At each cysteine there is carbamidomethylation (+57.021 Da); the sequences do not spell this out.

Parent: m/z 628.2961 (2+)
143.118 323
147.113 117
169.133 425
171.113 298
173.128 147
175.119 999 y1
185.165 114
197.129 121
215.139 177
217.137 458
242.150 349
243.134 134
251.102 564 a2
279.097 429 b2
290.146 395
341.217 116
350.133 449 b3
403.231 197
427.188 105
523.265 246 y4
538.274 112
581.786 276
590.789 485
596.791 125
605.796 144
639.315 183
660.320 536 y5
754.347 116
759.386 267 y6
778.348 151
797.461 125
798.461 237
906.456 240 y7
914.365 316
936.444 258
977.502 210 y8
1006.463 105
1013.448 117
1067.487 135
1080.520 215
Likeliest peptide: DYAFVHFSNR (0.99)
Formula: C58H78N16O16
Precursor mass error: -0.4 ppm
Explained intensity: 37%
Bonds covered: 6 of 9
Neutral mass: 1254.578 Da
Order taken from the database: D1-Y2, F7-N9

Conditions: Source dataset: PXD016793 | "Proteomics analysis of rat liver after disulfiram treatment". Source organism: Rattus norvegicus. Experimental condition: strain: Sprague-Dawley; material: liver; treatment: none (standard diet alone); dose: 0 mg/kg body weight; medium: standard diet; time: 12 weeks. The sample was digested using trypsin. Fragment spectra were generated by HCD and measured on Q Exactive.